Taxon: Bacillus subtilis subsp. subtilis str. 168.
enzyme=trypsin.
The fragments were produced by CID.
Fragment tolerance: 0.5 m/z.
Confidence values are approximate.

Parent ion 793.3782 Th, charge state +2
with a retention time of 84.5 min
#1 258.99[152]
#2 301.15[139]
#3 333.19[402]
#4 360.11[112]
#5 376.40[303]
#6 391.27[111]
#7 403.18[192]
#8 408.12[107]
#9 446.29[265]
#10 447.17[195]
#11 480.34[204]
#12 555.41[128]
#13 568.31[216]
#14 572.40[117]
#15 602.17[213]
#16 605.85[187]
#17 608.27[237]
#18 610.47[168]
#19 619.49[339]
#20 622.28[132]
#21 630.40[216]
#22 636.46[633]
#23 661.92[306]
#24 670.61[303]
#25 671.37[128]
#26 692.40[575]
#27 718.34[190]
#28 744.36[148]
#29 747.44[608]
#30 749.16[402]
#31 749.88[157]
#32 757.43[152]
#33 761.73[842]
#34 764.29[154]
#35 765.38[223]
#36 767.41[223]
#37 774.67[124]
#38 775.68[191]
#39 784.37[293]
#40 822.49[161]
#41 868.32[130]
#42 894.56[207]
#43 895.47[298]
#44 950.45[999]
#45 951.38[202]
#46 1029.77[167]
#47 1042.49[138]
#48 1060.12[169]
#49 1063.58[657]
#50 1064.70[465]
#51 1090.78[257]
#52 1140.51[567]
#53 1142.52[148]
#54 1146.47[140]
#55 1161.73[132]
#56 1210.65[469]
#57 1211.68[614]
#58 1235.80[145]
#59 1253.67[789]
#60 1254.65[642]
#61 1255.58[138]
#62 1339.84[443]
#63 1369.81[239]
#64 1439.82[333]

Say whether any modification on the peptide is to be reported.
Yes, it carries oxidation on M4 and oxidation on M8.

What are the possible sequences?
VFEM[Oxidation]IEEM[Oxidation]VIDAK
How sure: very strong

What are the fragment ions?
333.19 = y3, 376.40 = b3, 446.29 = y4, 605.85 = y10++, 608.27 = a5, 636.46 = b5, 670.61 = y11++, 692.40 = y6, 747.44 = b6-H2O, 765.38 = b6, 784.37 = parent-H2O++, 894.56 = b7, 950.45 = y8, 951.38 = y8 iso1, 1063.58 = y9, 1064.70 = y9 iso1, 1140.51 = b9, 1210.65 = y10, 1253.67 = b10, 1254.65 = b10 iso1, 1339.84 = y11, 1439.82 = b12